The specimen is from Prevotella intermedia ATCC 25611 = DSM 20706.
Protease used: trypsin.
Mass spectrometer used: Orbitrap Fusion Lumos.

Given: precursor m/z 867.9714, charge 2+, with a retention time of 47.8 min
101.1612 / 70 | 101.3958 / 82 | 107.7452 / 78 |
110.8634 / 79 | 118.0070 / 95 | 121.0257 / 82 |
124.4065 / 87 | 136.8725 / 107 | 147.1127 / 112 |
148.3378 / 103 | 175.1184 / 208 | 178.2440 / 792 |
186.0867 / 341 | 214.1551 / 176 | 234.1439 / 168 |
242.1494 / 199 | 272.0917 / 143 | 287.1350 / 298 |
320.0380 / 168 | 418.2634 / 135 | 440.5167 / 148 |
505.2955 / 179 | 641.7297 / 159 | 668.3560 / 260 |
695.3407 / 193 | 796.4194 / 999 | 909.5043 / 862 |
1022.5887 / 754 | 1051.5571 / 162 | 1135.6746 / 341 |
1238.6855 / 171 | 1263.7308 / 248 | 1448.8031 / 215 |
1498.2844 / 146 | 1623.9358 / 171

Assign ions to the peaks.
147.11 y1; 186.09 b2; 214.16 int QL-CO; 234.14 y2; 242.15 int QL; 287.14 b3; 418.26 y4; 505.30 y5; 668.36 y6; 695.34 b7-H2O; 796.42 y8; 909.50 y9; 1022.59 y10; 1135.67 y11; 1263.73 y12; 1448.80 y14

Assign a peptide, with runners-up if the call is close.
GQTGQQLLLGAYSALSK
Certainty: 99%

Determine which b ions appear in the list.
b2 and b3.

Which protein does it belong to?
succinate dehydrogenase (sdhA, A0A0S3UKA6), residues 162 to 178.

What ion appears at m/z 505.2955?
Peak m/z 505.2955 -> y5: the last 5 residues (SALSK), charge 1+.